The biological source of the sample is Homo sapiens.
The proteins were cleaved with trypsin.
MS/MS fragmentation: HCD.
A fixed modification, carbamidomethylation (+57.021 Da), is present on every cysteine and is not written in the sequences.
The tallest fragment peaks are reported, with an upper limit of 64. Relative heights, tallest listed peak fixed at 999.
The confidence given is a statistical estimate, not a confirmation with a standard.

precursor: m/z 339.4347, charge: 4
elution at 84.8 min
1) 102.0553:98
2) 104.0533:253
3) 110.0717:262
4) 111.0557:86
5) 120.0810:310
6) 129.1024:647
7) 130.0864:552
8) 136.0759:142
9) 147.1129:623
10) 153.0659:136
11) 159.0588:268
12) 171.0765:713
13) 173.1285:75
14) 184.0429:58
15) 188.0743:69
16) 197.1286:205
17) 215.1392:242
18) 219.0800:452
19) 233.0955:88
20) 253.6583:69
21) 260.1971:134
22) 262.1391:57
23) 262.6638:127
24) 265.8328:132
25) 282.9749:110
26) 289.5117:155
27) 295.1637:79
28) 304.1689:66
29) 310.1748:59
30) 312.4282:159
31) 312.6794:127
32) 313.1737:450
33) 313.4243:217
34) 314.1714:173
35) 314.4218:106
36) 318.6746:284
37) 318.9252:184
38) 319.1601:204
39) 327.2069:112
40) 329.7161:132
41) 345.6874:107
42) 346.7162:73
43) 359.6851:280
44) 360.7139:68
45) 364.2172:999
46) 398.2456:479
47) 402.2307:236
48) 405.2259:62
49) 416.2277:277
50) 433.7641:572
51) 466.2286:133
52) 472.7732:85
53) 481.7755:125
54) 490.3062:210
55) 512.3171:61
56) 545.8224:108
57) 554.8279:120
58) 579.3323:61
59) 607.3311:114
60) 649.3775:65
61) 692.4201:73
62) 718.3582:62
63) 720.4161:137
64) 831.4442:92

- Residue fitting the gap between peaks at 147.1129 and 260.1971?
  Difference 113.0842, in line with leucine or isoleucine (L/I) (residue mass 113.0841).

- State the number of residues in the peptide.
  Number of residues: 11.

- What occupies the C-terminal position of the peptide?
  The residue is lysine (K).

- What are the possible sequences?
  - DMELAHRELLK (confident)

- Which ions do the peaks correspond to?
  immonium E (102.0553), immonium M (104.0533), immonium H (110.0717), y1-H2O (129.1024), y1-NH3 (130.0864), y1 (147.1129), a2 (219.0800), y2 (260.1971), y6^3 (265.8328), y7^3 (289.5117), ELA internal (314.1714), y8^3 (327.2069), y5^2 (329.7161), y6^2 (398.2456), y7^2 (433.7641), y8^2 (490.3062), RELL internal (512.3171), y9-H2O^2 (545.8224), y9^2 (554.8279)

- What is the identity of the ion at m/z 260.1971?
  mz=260.1971; ion=y2; description=the last 2 residues (LK), charge 1+

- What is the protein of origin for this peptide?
  Rho guanine nucleotide exchange factor 11 (ARHGEF11, O15085), residues 1441 to 1451.

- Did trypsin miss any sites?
  1, C-terminal to R7.

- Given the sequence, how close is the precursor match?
  Calculated m/z 339.4341 implies an error of +1.6 ppm.